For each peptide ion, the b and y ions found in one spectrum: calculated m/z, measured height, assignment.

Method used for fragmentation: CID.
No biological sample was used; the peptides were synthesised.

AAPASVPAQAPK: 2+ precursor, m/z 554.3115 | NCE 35
244.17: 30 (y2)
311.17: 30 (b4)
315.20: 20 (y3)
355.71: 10 (y7++)
398.20: 20 (b5)
443.26: 20 (y4)
483.27: 1000 (y10++)
497.27: 110 (b6)
514.30: 30 (y5)
518.79: 30 (y11++)
594.32: 30 (b7)
611.35: 190 (y6)
665.36: 30 (b8)
710.42: 80 (y7)
793.42: 20 (b9)
797.45: 50 (y8)
864.46: 20 (b10)
868.49: 10 (y9)
961.51: 10 (b11)

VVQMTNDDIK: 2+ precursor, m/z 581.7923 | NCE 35
199.14: 120 (b2)
260.20: 100 (y2)
327.20: 230 (b3)
353.17: 20 (y6++)
375.22: 30 (y3)
458.24: 80 (b4)
482.72: 1000 (y8++)
490.25: 40 (y4)
532.26: 110 (y9++)
559.29: 100 (b5)
604.29: 140 (y5)
673.33: 10 (b6)
705.34: 300 (y6)
788.36: 20 (b7)
836.38: 540 (y7)
903.39: 100 (b8)
964.44: 500 (y8)
1016.47: 70 (b9)

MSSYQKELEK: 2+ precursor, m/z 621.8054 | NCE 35
219.08: 70 (b2)
276.16: 110 (y2)
306.11: 50 (b3)
363.17: 20 (b6++)
387.72: 10 (y6++)
389.24: 290 (y3)
469.18: 140 (b4)
484.23: 20 (b8++)
512.77: 1000 (y8++)
518.28: 260 (y4)
548.75: 90 (b9++)
556.29: 880 (y9++)
597.23: 170 (b5)
646.38: 310 (y5)
725.33: 70 (b6)
774.44: 290 (y6)
854.37: 260 (b7)
937.50: 320 (y7)
967.46: 350 (b8)
1024.53: 390 (y8)
1096.50: 580 (b9)
1111.56: 210 (y9)

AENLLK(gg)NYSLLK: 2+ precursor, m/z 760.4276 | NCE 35
260.20: 80 (y2)
315.13: 130 (b3)
373.28: 90 (y3)
428.21: 160 (b4)
460.31: 270 (y4)
490.28: 20 (y7++)
541.30: 180 (b5)
546.82: 110 (y8++)
574.29: 10 (b9++)
603.37: 160 (y9++)
623.38: 200 (y5)
630.83: 10 (b10++)
660.39: 620 (y10++)
687.37: 20 (b11++)
724.91: 30 (y11++)
737.42: 760 (y6)
783.44: 230 (b6)
897.48: 70 (b7)
979.56: 1000 (y7)
1060.54: 140 (b8)
1092.64: 560 (y8)
1147.57: 70 (b9)
1205.73: 130 (y9)
1260.66: 120 (b10)
1319.77: 40 (y10)
1373.74: 210 (b11)

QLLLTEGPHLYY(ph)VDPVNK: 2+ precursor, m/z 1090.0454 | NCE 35
355.23: 20 (b3)
360.22: 50 (y3)
457.28: 1000 (y4)
468.32: 30 (b4)
495.27: 10 (b9++)
551.82: 40 (b10++)
569.37: 10 (b5)
572.30: 150 (y5)
664.31: 30 (y10++)
671.37: 80 (y6)
698.41: 30 (b6)
712.83: 170 (y11++)
741.34: 110 (y12++)
754.86: 20 (b12++)
755.43: 30 (b7)
804.40: 30 (b13++)
805.87: 60 (y13++)
852.48: 20 (b8)
856.39: 310 (y14++)
861.91: 20 (b14++)
910.44: 40 (b15++)
912.93: 350 (y15++)
914.40: 150 (y7)
959.97: 130 (b16++)
969.47: 200 (y16++)
989.54: 60 (b9)
1016.99: 120 (b17++)
1077.47: 220 (y8)
1102.63: 20 (b10)
1190.55: 110 (y9)
1265.69: 30 (b11)
1327.61: 30 (y10)
1424.66: 80 (y11)
1481.68: 300 (y12)
1508.72: 30 (b12)
1607.79: 40 (b13)
1610.73: 20 (y13)
1711.77: 50 (y14)
1722.81: 80 (b14)
1824.86: 20 (y15)

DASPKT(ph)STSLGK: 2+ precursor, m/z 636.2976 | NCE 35
187.07: 10 (b2)
204.13: 70 (y2)
274.10: 60 (b3)
296.67: 70 (y6++)
317.22: 50 (y3)
340.64: 40 (b6++)
371.16: 30 (b4)
387.18: 20 (y7++)
404.25: 110 (y4)
434.68: 20 (b8++)
451.22: 380 (y8++)
499.25: 20 (b5)
499.75: 1000 (y9++)
505.30: 50 (y5)
534.73: 230 (b10++)
543.27: 750 (y10++)
578.78: 1000 (y11++)
592.33: 280 (y6)
680.27: 40 (b6)
767.30: 10 (b7)
773.34: 30 (y7)
868.34: 50 (b8)
901.44: 50 (y8)
955.38: 20 (b9)
998.49: 250 (y9)
1068.46: 30 (b10)
1125.48: 40 (b11)

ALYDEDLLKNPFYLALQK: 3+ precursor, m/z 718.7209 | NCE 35
275.17: 10 (y2)
348.19: 20 (b3)
368.22: 10 (y6++)
388.26: 50 (y3)
441.76: 10 (y7++)
459.29: 160 (y4)
463.22: 20 (b4)
490.28: 300 (y8++)
531.28: 20 (b9++)
547.31: 180 (y9++)
572.38: 220 (y5)
588.30: 120 (b10++)
592.26: 20 (b5)
611.35: 180 (y10++)
636.83: 40 (b11++)
667.90: 90 (y11++)
707.29: 80 (b6)
710.36: 100 (b12++)
735.44: 370 (y6)
781.95: 70 (y13++)
791.89: 100 (b13++)
820.37: 70 (b7)
846.47: 60 (y14++)
848.44: 80 (b14++)
882.51: 80 (y7)
883.95: 60 (b15++)
903.99: 160 (y15++)
933.46: 180 (b8)
940.50: 40 (b16++)
979.56: 190 (y8)
985.52: 1000 (y16++)
1004.52: 80 (b17++)
1042.06: 10 (y17++)
1061.55: 130 (b9)
1093.60: 110 (y9)
1175.59: 150 (b10)

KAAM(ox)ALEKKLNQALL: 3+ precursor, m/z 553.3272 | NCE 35
245.19: 151 (y2)
301.67: 82 (b6++)
366.19: 55 (b7++)
400.26: 27 (y7++)
418.21: 27 (b4)
444.28: 27 (y4)
464.30: 96 (y8++)
489.25: 479 (b5)
585.37: 41 (y10++)
602.33: 96 (b6)
607.85: 137 (b11++)
620.88: 14 (y11++)
671.88: 205 (b12++)
707.40: 891 (b13++)
729.92: 178 (y13++)
731.38: 151 (b7)
763.94: 1000 (b14++)
765.44: 671 (y14++)
799.50: 41 (y7)
859.47: 27 (b8)
927.60: 41 (y8)
1056.64: 14 (y9)

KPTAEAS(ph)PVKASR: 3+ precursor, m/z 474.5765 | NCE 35
175.12: 20 (y1)
226.15: 140 (b2)
231.15: 40 (y4++)
262.15: 20 (y2)
327.20: 10 (b3)
329.21: 550 (y6++)
333.19: 120 (y3)
383.16: 20 (b7++)
398.24: 20 (b4)
412.70: 10 (y7++)
431.69: 380 (b8++)
448.22: 190 (y8++)
461.28: 130 (y4)
512.74: 10 (y9++)
527.28: 120 (b5)
548.26: 80 (y10++)
560.35: 30 (y5)
580.79: 20 (b11++)
598.32: 550 (b6)
598.79: 930 (y11++)
647.31: 1000 (y12++)
657.40: 30 (y6)
824.40: 10 (y7)
895.44: 10 (y8)
961.44: 30 (b9)